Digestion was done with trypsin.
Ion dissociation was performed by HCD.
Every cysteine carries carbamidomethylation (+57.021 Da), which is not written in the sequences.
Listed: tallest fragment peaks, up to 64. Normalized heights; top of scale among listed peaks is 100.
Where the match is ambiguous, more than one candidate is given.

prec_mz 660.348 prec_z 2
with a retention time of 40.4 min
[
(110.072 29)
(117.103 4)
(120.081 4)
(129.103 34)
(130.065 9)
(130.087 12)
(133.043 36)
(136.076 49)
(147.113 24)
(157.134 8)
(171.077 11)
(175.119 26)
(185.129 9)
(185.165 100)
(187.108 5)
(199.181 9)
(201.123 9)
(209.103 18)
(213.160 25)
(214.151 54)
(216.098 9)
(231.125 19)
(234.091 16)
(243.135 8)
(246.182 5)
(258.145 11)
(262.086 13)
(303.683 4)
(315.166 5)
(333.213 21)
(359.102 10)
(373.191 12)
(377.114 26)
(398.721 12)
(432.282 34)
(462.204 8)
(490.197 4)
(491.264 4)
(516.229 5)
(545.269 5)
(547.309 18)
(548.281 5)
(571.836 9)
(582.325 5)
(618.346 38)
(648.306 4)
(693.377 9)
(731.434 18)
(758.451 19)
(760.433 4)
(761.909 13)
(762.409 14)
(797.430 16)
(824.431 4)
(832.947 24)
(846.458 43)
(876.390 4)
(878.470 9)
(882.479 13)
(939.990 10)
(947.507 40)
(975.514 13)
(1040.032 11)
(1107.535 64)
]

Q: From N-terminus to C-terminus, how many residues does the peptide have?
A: A total of 12 residues.

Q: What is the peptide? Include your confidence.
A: {"LVCTDIADVSVK": "99%"}

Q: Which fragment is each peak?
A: 147.11 -> y_1 +K, 246.18 -> y_2 +V, 333.21 -> y_3 +S, 432.28 -> y_4 +V, 547.31 -> y_5 +D, 618.35 -> y_6 +A, 731.43 -> y_7 +I, 846.46 -> y_8 +D, 947.51 -> y_9 +T, 1107.54 -> y_10 +C, 213.16 -> b_2 +LV, 373.19 -> b_3 +C, 129.10 -> y_1-H2O, 130.09 -> y_1-NH3, 545.27 -> y_10-H2O(2+), 185.17 -> a_2, 157.13 -> internal IA-CO, 185.13 -> internal IA, 187.11 -> internal VS, 234.09 -> internal CT-CO, 262.09 -> internal CT, 359.10 -> internal CTD-H2O, 377.11 -> internal CTD, 490.20 -> internal CTDI, 133.04 -> immonium C(cam)

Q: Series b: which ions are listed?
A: b2 and b3.

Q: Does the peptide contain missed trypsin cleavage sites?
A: No site was missed.

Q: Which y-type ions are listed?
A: y1, y2, y3, y4, y5, y6, y7, y8, y9 and y10.

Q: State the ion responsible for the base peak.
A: The ion a_2 gives the peak at m/z 185.165; it corresponds to the first 2 residues (LV), charge 1+, minus CO.